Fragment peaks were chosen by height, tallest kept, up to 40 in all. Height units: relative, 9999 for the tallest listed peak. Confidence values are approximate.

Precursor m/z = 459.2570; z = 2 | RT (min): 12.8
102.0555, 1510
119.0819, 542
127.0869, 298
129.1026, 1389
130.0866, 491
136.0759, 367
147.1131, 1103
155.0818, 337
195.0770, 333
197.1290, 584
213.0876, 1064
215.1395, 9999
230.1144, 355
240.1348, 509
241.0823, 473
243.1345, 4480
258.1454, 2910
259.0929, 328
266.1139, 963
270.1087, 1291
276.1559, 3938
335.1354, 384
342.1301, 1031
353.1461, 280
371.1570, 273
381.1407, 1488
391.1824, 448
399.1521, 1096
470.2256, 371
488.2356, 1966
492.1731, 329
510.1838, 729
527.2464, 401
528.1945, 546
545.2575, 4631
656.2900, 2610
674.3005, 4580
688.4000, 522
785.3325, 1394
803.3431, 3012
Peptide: unidentified
Precursor neutral mass: 916.499 Da

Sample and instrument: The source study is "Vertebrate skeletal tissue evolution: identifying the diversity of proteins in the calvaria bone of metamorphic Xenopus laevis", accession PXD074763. The sample was prepared from Xenopus laevis. Sample conditions: material: calvaria bone (frontoparietal); time: stage NF60 (metamorphic tadpole). The proteins had been digested by trypsin. The instrument was Q Exactive HF-X, and the fragmentation method was HCD.